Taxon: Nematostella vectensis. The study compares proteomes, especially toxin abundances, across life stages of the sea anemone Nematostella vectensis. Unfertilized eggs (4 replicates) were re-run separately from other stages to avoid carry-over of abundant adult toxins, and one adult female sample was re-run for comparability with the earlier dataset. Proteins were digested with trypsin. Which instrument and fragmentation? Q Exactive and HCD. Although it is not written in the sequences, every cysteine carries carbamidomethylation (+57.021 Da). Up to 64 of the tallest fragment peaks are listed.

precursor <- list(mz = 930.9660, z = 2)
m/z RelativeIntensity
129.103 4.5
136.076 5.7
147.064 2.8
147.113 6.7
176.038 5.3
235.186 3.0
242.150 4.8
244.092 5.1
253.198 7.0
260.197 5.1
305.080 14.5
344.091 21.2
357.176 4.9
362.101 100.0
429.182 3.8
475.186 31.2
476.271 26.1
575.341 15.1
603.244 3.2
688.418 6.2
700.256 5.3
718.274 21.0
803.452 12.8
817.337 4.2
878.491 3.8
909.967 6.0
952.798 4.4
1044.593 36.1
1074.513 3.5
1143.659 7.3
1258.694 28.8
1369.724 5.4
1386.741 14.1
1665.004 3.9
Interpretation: [Formyl]-M[Oxidation]EGLQDVIQDIVSEIK
P(correct): 90%
Runners-up: nothing close
Chemical formula: C79H133N19O30S; Theoretical neutral mass: 1859.9186 Da; Mass error: -0.6 ppm; Share of listed intensity explained: 90%; Bond coverage: 13 of 15; Protein's organism: Nematostella vectensis; Neutral mass: 1859.917 Da
Ions assigned: 362.101 is b3; 1044.593 is y9; 475.186 is b4; 1258.694 is y11; 476.271 is y4; 344.091 is b3-H2O; 718.274 is b6; 575.341 is y5; 305.080 is b2; 1386.741 is y12; 803.452 is y7; 1143.659 is y10; 147.113 is y1; 688.418 is y6; 1369.724 is y12-NH3; 176.038 is b1; 700.256 is b6-H2O; 260.197 is y2; 244.092 is int QD; 357.176 is int LQD; 242.150 is int LQ; 129.103 is y1-H2O; 817.337 is b7; 603.244 is b5